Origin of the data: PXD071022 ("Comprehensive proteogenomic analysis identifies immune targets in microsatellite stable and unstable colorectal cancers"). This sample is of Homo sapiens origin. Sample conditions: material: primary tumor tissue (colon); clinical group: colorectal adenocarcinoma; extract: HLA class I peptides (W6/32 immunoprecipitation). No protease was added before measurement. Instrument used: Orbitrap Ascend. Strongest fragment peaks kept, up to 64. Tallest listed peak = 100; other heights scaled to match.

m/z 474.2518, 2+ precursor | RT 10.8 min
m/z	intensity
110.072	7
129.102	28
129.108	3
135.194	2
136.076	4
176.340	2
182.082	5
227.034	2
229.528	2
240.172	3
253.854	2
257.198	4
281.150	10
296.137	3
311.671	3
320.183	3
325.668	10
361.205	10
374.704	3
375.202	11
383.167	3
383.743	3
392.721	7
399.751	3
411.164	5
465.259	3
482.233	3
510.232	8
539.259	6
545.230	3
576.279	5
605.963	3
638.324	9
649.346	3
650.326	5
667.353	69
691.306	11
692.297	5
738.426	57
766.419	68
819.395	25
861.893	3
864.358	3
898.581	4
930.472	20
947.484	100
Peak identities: {"110.072": "imm H", "136.076": "imm Y", "182.082": "y1", "240.172": "b2-NH3", "257.198": "b2", "281.150": "y2", "296.137": "int(TGH)", "325.668": "b6-NH3++", "375.202": "b7-NH3++", "411.164": "int(DTGH)", "576.279": "y5", "649.346": "b6-H2O", "650.326": "b6-NH3", "667.353": "b6", "691.306": "y6", "738.426": "a7", "766.419": "b7", "819.395": "y7"}
Possible sequences: {"KKDTGHVY": "99%"}
Modified residues: none
Explained intensity: 56%
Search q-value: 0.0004
Protein match: Serine/threonine-protein kinase 38 (STK38, Q15208)
Taxon: Homo sapiens
Neutral mass: 946.489 Da
Order not shown by the fragments: T4-H6